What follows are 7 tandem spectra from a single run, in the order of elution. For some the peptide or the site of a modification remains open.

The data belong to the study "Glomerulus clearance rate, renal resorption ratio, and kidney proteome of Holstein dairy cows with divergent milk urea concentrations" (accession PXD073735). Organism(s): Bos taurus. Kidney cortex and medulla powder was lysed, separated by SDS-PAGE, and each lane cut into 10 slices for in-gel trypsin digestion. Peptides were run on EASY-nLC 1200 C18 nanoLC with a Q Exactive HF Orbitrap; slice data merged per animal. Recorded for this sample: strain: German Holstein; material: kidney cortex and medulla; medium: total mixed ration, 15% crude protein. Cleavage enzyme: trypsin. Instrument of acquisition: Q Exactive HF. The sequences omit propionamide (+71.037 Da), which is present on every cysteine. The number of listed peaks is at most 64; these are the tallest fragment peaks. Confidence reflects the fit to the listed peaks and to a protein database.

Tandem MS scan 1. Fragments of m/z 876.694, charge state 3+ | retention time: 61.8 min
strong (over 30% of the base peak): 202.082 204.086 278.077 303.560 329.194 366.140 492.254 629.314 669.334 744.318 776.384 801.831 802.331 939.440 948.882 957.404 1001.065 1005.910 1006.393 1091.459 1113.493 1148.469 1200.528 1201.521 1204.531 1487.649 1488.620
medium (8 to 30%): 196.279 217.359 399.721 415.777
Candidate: NSEDGLNM[Oxidation]FDGTESCYFHYGPR selected as M+2
Confidence in the match: 98%
Share of listed intensity explained: 64%
Annotated peaks: {"202.082": "b2", "329.194": "y3", "492.254": "y4", "629.314": "y5", "744.318": "y12^2+", "776.384": "y6", "801.831": "y13^2+", "802.331": "y13^2+ isotope", "939.440": "y7", "948.882": "y15^2+", "1005.910": "y16^2+", "1006.393": "b9-H2O", "1113.493": "y8", "1148.469": "y19^2+", "1200.528": "y9", "1201.521": "y9 isotope", "1487.649": "y12"}

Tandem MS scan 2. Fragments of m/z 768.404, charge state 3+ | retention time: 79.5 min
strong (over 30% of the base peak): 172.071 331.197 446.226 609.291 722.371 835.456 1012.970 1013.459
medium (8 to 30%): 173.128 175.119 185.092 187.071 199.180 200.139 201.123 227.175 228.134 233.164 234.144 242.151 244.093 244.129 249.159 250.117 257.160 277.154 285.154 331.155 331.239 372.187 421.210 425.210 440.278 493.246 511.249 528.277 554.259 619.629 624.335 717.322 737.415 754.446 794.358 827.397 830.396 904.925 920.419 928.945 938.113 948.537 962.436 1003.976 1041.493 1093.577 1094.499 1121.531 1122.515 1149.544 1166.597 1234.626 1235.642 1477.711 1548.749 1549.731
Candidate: GNISGVLIAGGEN[Deamidated]GNIILYDPSK selected as M+1
Confidence in the match: 80%
Other contenders: GNISGVLIAGGENGN[Deamidated]IILYDPSK selected as M+1 - 5%
Source protein: Protein transport protein Sec31A (SEC31A, A0AAA9SZZ0)
Annotated peaks, assuming the first: {"172.071": "b2", "173.128": "internal-IS-CO", "185.092": "internal-PS", "187.071": "internal-GE", "199.180": "internal-LI-CO", "200.139": "internal-NI-CO", "201.123": "internal-IS", "227.175": "internal-LI", "228.134": "internal-NI", "234.144": "y2", "242.151": "internal-IAG", "244.093": "internal-GGE", "244.129": "internal-SGV", "249.159": "internal-LY-CO", "257.160": "a3", "277.154": "internal-LY", "285.154": "b3", "331.197": "y3", "372.187": "b4", "446.226": "y4", "511.249": "b6-NH3", "528.277": "b6", "609.291": "y5", "624.335": "b7-NH3", "722.371": "y6", "737.415": "b8-NH3", "754.446": "b8", "835.456": "y7", "948.537": "y8", "1234.626": "y11", "1477.711": "y14", "1548.749": "y15"}

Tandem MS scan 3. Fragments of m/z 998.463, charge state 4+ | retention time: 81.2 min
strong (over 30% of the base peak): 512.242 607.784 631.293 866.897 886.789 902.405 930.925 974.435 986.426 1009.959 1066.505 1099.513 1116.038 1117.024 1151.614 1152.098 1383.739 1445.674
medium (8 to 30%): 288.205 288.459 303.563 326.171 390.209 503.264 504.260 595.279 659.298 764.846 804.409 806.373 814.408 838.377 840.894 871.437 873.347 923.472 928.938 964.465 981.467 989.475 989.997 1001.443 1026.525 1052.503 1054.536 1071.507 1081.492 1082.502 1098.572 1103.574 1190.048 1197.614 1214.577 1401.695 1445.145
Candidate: EGHSISDM[Oxidation]LLPLDGEFVLASGAGFGAADAGSRPDCGPGAR selected as M+3
Confidence in the match: 85%
Share of listed intensity explained: 54%; Source protein: Protein amnionless (AMN, F1MQD9)
Annotated peaks: {"326.171": "internal-PLD", "607.784": "y12^2+", "631.293": "y6", "764.846": "y16^2+", "838.377": "y17^2+", "866.897": "y18^2+", "873.347": "b8", "902.405": "y19^2+", "928.938": "b17^2+", "930.925": "y20^2+", "974.435": "y21^2+", "981.467": "y9-H2O", "986.426": "b9", "1001.443": "y22-NH3^2+", "1009.959": "y22^2+", "1066.505": "y23^2+", "1071.507": "a10", "1081.492": "b10-H2O", "1082.502": "b10-H2O isotope", "1099.513": "b10", "1116.038": "y24^2+", "1214.577": "y12"}

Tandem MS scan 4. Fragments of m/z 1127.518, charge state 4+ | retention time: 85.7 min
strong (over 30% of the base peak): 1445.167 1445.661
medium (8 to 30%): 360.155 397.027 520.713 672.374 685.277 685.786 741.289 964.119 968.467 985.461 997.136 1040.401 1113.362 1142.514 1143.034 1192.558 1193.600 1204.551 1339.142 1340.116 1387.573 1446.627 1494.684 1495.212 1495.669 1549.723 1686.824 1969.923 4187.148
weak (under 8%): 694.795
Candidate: YMADM[Oxidation]IAGNGYTTIVPDFFVGQEPWHPSGDWSTFPEWLK selected as M+1
Confidence in the match: 45%
Other contenders: YM[Oxidation]ADMIAGNGYTTIVPDFFVGQEPWHPSGDWSTFPEWLK selected as M+1 - 40%
The fragments leave the site open.
Source protein: Carboxymethylenebutenolidase homolog (CMBL, F1N2I5)
Annotated peaks, assuming the first: {"360.155": "internal-PDF", "672.374": "y5", "741.289": "b6", "985.461": "y16^2+", "1040.401": "b10", "1142.514": "y19^2+", "1193.600": "y9", "1339.142": "y22^2+", "1387.573": "b13-H2O", "1445.167": "y24^2+", "1445.661": "y24^2+ isotope", "1494.684": "y25^2+", "1549.723": "y13", "1686.824": "y14", "1969.923": "y16"}

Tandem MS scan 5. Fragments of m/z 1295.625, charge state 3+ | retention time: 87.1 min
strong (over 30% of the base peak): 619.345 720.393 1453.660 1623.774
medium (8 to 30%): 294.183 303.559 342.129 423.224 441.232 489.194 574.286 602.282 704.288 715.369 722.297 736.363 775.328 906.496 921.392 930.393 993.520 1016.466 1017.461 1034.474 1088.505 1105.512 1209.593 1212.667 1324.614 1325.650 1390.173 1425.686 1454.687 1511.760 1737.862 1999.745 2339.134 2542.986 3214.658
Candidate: SYDDQLAQIAPETLPEDFILGIEDDTSSVTPVEFK selected as M+2
Confidence in the match: 90%
Share of listed intensity explained: 74%; Source protein: Mitochondrial assembly of ribosomal large subunit protein 1 (MALSU1, A0AAF6DM18)
Annotated peaks: {"294.183": "y2", "342.129": "internal-PED", "423.224": "y3", "441.232": "internal-PETL", "489.194": "internal-PEDF", "602.282": "internal-PEDFI", "619.345": "y5", "704.288": "b6-H2O", "715.369": "internal-PEDFIL", "720.393": "y6", "722.297": "b6", "775.328": "b7-H2O", "906.496": "y8", "921.392": "b8", "993.520": "y9", "1016.466": "b9-H2O", "1017.461": "b9-NH3", "1034.474": "b9", "1088.505": "b10-NH3", "1105.512": "b10", "1209.593": "y11", "1324.614": "y12", "1453.660": "y13", "1623.774": "y15"}

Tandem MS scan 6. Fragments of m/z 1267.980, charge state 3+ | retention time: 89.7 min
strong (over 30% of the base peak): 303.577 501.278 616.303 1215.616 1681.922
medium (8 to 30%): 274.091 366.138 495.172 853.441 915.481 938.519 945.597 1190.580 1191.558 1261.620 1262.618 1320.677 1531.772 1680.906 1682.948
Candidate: SFFQAAAEHLLPTGAM[Oxidation]LLLLEAQAATCSLVDPATGR selected as M+1
Confidence in the match: 55%
Annotated peaks: {"501.278": "y5", "616.303": "y6", "915.481": "y9", "1190.580": "y11", "1215.616": "b11", "1261.620": "y12", "1262.618": "y12 isotope", "1531.772": "y15"}

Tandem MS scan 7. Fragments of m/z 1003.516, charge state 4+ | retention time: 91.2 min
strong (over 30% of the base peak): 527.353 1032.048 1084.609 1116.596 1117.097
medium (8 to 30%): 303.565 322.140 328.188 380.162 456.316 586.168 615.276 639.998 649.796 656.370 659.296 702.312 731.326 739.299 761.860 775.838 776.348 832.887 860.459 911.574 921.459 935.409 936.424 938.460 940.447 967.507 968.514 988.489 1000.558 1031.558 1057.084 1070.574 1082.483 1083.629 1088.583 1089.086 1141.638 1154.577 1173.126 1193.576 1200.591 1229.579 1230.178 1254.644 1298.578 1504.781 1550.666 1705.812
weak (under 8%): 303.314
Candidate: GSDVEHNPVFFSYAILGLETIM[Oxidation]LFIDGDRIDAPIVK selected as M+3
Confidence in the match: 90%
Share of listed intensity explained: 47%; Source protein: Xaa-Pro aminopeptidase 1 (XPNPEP1, Q1JPJ2)
Annotated peaks: {"322.140": "internal-SYA", "456.316": "y4", "527.353": "y5", "615.276": "b11^2+", "649.796": "b12-H2O^2+", "656.370": "y12^2+", "731.326": "b13-H2O^2+", "739.299": "b7", "775.838": "b14^2+", "911.574": "y8", "935.409": "b9", "1031.558": "y18^2+", "1082.483": "b10", "1083.629": "y10", "1116.596": "y20^2+", "1117.097": "y20^2+ isotope", "1173.126": "y21^2+", "1229.579": "b11", "1298.578": "b12-H2O", "1550.666": "b14"}